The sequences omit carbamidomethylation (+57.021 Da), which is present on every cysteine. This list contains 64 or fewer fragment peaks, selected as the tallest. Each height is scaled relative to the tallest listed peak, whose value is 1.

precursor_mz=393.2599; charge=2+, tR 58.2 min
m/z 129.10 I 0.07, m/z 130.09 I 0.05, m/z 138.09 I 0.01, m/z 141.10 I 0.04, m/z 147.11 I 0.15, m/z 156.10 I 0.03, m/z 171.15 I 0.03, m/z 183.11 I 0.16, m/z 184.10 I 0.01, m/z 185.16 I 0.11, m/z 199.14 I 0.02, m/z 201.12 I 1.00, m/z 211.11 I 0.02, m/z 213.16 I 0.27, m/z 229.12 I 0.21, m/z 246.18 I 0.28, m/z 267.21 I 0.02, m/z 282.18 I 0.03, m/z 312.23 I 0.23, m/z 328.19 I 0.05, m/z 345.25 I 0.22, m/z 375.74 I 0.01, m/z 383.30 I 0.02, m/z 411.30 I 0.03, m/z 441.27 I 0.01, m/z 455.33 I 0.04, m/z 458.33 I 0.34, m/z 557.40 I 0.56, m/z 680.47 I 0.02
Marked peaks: {"y1-H2O": 129.10, "y1-NH3": 130.09, "y1": 147.11, "int VV-CO": 171.15, "int LV-CO": 185.16, "int VV": 199.14, "a2": 201.12, "b2-H2O": 211.11, "int LV": 213.16, "b2": 229.12, "y2": 246.18, "int VIV": 312.23, "b3": 328.19, "y3": 345.25, "int VIVV": 411.30, "b4": 441.27, "y4": 458.33, "y5": 557.40}
Hits: {"DLVIVVK": "very strong"}
Chemical formula: C37H68N8O10; Precursor error: -0.8 ppm; Matched intensity: 90%; Backbone bonds with an ion: 5 of 6; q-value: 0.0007; Stretches of unproven order: D1-L2

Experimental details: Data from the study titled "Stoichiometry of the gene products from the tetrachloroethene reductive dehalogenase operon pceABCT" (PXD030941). Enzyme: trypsin. Mass spectrometer used: Orbitrap Exploris 480.